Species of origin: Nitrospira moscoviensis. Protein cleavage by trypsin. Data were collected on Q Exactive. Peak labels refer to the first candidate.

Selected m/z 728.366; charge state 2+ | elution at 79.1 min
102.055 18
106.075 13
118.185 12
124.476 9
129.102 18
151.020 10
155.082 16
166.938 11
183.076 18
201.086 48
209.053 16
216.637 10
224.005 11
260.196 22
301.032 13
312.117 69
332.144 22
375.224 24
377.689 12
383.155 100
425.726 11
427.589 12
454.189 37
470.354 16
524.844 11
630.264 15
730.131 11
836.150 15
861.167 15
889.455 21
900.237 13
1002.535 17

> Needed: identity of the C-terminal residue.
It is lysine (K).

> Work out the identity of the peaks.
260.196 [y(2) +LK], 375.224 [y(3) +D], 889.455 [y(8)], 1002.535 [y(9) +L], 183.076 [b(2) +[-17.0265]-QA], 312.117 [b(3) +E], 383.155 [b(4) +A], 454.189 [b(5) +A], 129.102 [y(1)-H2O], 155.082 [a(2)], 201.086 [AE internal], 102.055 [immonium E]

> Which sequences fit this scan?
[-17.0265]-QAEAALNSAELDLK [high]

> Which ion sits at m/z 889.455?
What appears at m/z 889.455 is y(8), namely the last 8 residues (NSAELDLK), charge 1+.